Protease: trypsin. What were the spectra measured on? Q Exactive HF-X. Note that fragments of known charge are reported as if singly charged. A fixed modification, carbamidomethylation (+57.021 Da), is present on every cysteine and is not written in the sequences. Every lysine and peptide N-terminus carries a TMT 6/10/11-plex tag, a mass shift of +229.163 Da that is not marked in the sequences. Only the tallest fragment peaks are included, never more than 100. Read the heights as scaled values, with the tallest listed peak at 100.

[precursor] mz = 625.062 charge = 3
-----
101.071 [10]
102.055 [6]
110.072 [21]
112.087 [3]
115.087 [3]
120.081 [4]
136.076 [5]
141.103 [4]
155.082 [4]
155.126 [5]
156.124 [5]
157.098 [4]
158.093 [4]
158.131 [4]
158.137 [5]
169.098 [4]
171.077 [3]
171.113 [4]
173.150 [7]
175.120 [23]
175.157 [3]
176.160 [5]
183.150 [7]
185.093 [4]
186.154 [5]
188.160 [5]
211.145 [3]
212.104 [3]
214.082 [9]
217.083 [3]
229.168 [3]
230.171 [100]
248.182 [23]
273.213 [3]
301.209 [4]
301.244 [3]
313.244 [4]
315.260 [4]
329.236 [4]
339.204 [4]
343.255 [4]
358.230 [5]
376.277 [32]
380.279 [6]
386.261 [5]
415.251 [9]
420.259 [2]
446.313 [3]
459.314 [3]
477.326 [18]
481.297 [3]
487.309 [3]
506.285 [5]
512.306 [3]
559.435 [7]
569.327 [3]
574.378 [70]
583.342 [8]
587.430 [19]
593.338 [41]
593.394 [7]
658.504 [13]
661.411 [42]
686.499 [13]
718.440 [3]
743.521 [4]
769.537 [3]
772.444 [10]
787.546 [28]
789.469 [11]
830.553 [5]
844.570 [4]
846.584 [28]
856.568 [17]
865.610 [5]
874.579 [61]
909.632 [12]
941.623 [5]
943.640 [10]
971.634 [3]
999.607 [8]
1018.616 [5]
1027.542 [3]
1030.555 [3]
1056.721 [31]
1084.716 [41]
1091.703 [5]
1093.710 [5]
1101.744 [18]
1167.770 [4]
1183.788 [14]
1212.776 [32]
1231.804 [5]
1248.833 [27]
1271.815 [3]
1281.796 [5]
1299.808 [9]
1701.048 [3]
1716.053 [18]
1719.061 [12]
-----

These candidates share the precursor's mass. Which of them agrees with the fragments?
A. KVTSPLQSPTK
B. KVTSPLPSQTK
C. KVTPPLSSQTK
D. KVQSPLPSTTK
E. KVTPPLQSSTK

A, peptide KVTSPLQSPTK. The matched b and y ions number 14 for A, 10 for B, 5 for C, 4 for D and 5 for E.

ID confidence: near certain, 99%
Labelled peaks: 376.277: y1, 477.326: y2, 574.378: y3, 661.411: y4, 789.469: y5, 999.607: y7, 587.430: b1, 686.499: b2, 787.546: b3, 874.579: b4, 971.634: b5, 1084.716: b6, 1212.776: b7, 1299.808: b8, 459.314: y2-H2O, 772.444: y5-NH3, 769.537: b3-H2O, 856.568: b4-H2O, 1281.796: b8-H2O, 559.435: a1, 658.504: a2, 846.584: a4, 943.640: a5, 1056.721: a6, 1271.815: a8, 157.098: SP-CO internal, 183.150: PL-CO internal, 185.093: SP internal, 211.145: PL internal, 339.204: PLQ internal, 101.071: imm Q, 230.171: cleaved tag